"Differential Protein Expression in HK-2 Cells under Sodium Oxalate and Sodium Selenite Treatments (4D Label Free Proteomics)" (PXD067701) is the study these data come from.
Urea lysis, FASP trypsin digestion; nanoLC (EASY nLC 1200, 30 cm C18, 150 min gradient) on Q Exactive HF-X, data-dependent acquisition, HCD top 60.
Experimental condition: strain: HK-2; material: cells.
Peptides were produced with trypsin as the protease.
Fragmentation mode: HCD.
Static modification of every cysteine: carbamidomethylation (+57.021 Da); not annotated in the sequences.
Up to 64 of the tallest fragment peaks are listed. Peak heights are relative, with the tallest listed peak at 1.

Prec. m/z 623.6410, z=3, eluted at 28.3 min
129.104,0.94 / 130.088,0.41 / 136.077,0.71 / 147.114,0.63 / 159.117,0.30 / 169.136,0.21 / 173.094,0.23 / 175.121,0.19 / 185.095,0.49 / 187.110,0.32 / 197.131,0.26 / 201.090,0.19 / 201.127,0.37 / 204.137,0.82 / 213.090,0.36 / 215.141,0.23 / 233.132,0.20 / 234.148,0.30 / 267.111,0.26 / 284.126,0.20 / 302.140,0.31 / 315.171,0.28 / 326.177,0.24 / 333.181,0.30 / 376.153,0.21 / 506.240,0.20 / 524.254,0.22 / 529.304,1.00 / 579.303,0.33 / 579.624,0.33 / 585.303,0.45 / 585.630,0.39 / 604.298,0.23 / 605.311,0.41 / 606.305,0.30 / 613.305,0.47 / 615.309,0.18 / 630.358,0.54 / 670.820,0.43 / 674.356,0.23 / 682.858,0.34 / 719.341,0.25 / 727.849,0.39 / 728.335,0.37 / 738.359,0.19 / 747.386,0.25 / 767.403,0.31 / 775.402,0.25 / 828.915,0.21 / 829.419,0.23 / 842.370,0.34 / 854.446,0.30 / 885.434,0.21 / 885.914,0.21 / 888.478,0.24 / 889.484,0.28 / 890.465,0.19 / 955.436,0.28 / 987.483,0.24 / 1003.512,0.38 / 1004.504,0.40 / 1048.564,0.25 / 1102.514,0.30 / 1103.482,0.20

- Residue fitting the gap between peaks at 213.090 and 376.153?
  The observed gap, 163.063, agrees with the residue mass of tyrosine (Y), 163.063.

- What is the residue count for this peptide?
  16 amino acid residues.

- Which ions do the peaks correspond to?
  147.114: y1+
204.137: y2+
333.181: y3+
529.304: y5+
630.358: y6+
682.858: y12++
747.386: y13++
828.915: y14++
213.090: b2+
376.153: b3+
955.436: b8+
719.341: b12++
129.104: y1-H2O+
130.088: y1-NH3+
187.110: y2-NH3+
315.171: y3-H2O+
185.095: a2+
326.177: int PVE
136.077: immonium Y
829.419: y14++ isotope

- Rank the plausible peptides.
  DPYEHEALFHTPVEGK [0.99]